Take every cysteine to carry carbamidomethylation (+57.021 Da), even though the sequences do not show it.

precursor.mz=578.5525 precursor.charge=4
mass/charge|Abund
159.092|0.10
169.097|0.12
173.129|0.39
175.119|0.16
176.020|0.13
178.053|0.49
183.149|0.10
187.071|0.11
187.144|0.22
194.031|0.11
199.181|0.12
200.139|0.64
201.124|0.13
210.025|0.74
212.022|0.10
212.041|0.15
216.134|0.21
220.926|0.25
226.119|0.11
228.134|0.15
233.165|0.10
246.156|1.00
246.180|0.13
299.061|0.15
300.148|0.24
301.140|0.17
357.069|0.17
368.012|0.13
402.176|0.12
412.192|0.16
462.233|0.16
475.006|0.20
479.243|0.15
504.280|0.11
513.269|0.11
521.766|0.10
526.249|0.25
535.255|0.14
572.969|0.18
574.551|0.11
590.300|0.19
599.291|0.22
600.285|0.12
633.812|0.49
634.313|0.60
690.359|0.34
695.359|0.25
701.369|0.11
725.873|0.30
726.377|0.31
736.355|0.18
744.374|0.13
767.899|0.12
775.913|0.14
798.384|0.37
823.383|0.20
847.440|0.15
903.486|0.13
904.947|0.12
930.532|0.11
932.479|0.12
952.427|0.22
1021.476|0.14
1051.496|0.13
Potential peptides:
1. NIKFN[Deamidated]GSVAISKVESHHTDAR	highly likely
Elemental formula: C99H159N31O33 | Monoisotopic mass: 2310.1717 Da | Precursor mass error: +4.0 ppm
Fragment matches:
mz,ion
173.13,internal IS-CO
175.12,y1+
187.07,internal DA
200.14,a2+
201.12,internal IS
216.13,internal SK
228.13,b2+
246.16,y2+
300.15,y5++
412.19,y7++
462.23,y4+
504.28,internal IKFN[Deamidated]
521.77,y19++++
526.25,y9++
590.30,y10++
599.29,y5+
633.81,y11++
634.31,y11++ iso1
690.36,y12++
695.36,y19+++
725.87,y13++
726.38,y13++ iso1
736.36,y6+
744.37,b7-H2O+
823.38,y7+
847.44,y16++
904.95,y17++
932.48,b9+
952.43,y8+
1051.50,y9+

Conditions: The protease here was trypsin. The mass spectrometer used for acquisition was Q Exactive.